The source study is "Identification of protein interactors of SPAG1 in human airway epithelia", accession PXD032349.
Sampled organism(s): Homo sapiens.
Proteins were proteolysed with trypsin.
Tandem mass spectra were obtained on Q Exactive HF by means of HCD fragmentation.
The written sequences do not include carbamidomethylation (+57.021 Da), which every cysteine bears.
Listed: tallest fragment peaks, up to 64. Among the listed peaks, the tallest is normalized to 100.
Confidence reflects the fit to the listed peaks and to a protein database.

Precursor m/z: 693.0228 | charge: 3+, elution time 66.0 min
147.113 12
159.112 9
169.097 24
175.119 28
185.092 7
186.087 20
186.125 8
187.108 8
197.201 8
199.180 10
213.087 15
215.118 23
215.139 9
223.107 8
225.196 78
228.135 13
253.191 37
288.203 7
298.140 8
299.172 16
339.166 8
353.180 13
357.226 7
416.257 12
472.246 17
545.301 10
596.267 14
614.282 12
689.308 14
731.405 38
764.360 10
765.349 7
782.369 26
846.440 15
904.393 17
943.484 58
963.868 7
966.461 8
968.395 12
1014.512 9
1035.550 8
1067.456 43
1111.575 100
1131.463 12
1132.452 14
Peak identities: 175.119 (y1), 288.203 (y2), 416.257 (y3), 545.301 (y4), 731.405 (y6), 846.440 (y7), 943.484 (y8), 472.246 (y8 2+), 1014.512 (y9), 1111.575 (y10), 614.282 (b6), 782.369 (b8), 596.267 (b6-H2O), 764.360 (b8-H2O), 765.349 (b8-NH3), 159.112 (int. VS-CO), 169.097 (int. PA), 185.092 (int. SP), 187.108 (int. VS), 213.087 (int. PD), 353.180 (int. PSPA)
Shortlist: {"QDVSPSPALAPAPDSVEQLR": "99%"}
Formula: C89H145N25O32; Error: -1.0 ppm; Backbone bonds with an ion: 11 of 19; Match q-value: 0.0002